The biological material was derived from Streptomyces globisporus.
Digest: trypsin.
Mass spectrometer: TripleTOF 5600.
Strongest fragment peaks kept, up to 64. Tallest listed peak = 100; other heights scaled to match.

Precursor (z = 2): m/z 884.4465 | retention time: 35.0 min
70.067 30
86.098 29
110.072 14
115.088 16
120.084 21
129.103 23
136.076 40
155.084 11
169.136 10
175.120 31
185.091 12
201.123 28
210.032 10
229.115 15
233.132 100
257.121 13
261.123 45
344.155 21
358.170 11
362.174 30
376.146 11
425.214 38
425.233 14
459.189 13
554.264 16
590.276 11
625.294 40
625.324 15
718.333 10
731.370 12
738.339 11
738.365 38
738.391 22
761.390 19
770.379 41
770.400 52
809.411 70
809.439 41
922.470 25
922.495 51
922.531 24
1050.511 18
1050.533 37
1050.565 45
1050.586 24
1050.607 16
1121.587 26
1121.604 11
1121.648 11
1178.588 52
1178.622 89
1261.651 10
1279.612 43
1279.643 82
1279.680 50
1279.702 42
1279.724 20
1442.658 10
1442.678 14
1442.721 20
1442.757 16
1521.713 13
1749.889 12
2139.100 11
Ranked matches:
1. LDPYTGAQLALAESYR, very high
PTMs: none
Elemental formula: C79H122N20O26
Monoisotopic mass: 1766.8839 Da
Precursor error: -3.1 ppm
Cleavages seen: 13 of 15
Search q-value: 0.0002
From protein: Phosphoribosylformylglycinamidine synthase subunit PurL (purL, A0ABM9GZF7)
Position in protein: 481-496
Observed mass: 1766.878 Da
Ions assigned: y1 +R at 175.120, y3 +SY at 425.214, y4 +E at 554.264, y5 +A at 625.294, y6 +L at 738.391, y7 +A at 809.411, y8 +L at 922.495, y9 +Q at 1050.565, y10 +A at 1121.587, y11 +G at 1178.622, y12 +T at 1279.680, y13 +Y at 1442.721, y14++ +P at 770.400, b2 +LD at 229.115, b5 +PYT at 590.276, b7 +GA at 718.333, y12-H2O at 1261.651, y14-H2O++ at 761.390, a2 at 201.123, PY internal at 261.123, TGAQ internal at 358.170, PYT internal at 362.174, imm P at 70.067, imm L/I at 86.098, imm Y at 136.076